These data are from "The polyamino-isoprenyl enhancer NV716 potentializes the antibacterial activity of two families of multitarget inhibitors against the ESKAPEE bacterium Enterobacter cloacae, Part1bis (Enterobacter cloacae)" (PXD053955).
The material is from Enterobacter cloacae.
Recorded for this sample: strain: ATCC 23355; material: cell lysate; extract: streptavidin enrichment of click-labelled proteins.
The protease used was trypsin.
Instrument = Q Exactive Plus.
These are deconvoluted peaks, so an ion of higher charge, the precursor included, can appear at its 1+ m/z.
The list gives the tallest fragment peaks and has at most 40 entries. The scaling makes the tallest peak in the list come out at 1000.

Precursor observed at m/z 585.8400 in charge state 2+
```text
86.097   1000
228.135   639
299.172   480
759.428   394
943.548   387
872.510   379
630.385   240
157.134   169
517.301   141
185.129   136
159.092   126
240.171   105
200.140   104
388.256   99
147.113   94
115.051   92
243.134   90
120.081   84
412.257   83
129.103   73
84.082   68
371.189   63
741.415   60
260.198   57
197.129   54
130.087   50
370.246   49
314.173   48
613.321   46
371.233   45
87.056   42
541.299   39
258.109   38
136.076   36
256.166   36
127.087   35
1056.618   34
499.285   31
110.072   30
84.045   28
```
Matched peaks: y1 +K 147.113, y2 +L 260.198, y3 +Q 388.256, y4 +E 517.301, y5 +L 630.385, y6 +E 759.428, y7 +L 872.510, y8 +A 943.548, b1 +(+43.01)-A 115.051, b2 +I 228.135, b3 +A 299.172, b4 +L 412.257, b5 +E 541.299, y1-18 129.103, y1-17 130.087, y3-18 370.246, y3-17 371.233, y4-18 499.285, y6-18 741.415, a1 87.056, a2 200.140, internal IA-28 157.134, internal IA 185.129, internal LE 243.134, internal EQ 258.109, internal ALE 314.173, imm E-18 84.045, imm K-17 84.082, imm L/I 86.097
Potential peptides: {"(+43.01)-AIALELEQLK": "85%", "none of these": "15%"}
Modified residues: carbamylation on the N-terminus | Mass error: -0.1 ppm | Explained intensity: 89% | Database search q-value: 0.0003 | Precursor neutral mass: 1169.665 Da | Order taken from the database: none